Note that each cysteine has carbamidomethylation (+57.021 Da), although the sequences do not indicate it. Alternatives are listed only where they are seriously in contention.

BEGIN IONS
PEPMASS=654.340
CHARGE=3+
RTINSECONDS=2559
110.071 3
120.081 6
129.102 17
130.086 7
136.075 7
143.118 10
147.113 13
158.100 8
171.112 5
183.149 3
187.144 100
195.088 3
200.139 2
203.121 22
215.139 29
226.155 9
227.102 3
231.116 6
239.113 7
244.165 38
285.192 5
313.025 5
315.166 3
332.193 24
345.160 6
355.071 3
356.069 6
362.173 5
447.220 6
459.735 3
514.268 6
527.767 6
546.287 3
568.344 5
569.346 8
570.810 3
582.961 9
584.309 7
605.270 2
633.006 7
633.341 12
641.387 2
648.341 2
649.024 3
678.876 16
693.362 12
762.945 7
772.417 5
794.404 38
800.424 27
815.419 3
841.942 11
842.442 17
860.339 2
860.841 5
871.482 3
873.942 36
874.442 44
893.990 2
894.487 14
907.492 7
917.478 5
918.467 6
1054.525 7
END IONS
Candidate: TLM[Oxidation]GWGVRHITFVDNAK
Assignment confidence: 0.99
Next best: -
Molecular formula: C88H137N25O24S; Calculated mass: 1959.9989 Da; Share of listed intensity explained: 69%; Backbone bonds with an ion: 10 of 16; Protein: Ubiquitin-like modifier-activating enzyme ATG7 (ATG7, O95352); Location: 373-389; Protein's organism: Homo sapiens
Labelled peaks: y1 +K = 147.113, y3 +NA = 332.193, y4 +D = 447.220, y5 +V = 546.287, y6 +F = 693.362, y7 +T = 794.404, y8 +I = 907.492, y12^2 = 678.876, y14^2 +GW = 800.424, y15^2 +M[Oxidation] = 873.942, y15^3 = 582.961, b2 +TL = 215.139, b3 +M[Oxidation] = 362.173, b5 +GW = 605.270, b9 = 1054.525, b9^2 = 527.767, b10^2 +I = 584.309, b14^2 = 815.419, y1-H2O = 129.102, y1-NH3 = 130.086, y2-H2O = 200.139, y3-NH3 = 315.166, y9-NH3^2 = 514.268, y15-CH4SO^2 = 841.942, a2 = 187.144, precursor-CH4SO^3 = 633.006, precursor-H2O^3 = 648.341, H immonium = 110.071, F immonium = 120.081, precursor-CH4SO^3 13C = 633.341, y15-CH4SO^2 13C = 842.442, y15^2 13C = 874.442

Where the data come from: The sample is from Homo sapiens. The protease here was trypsin. Frag. method: HCD.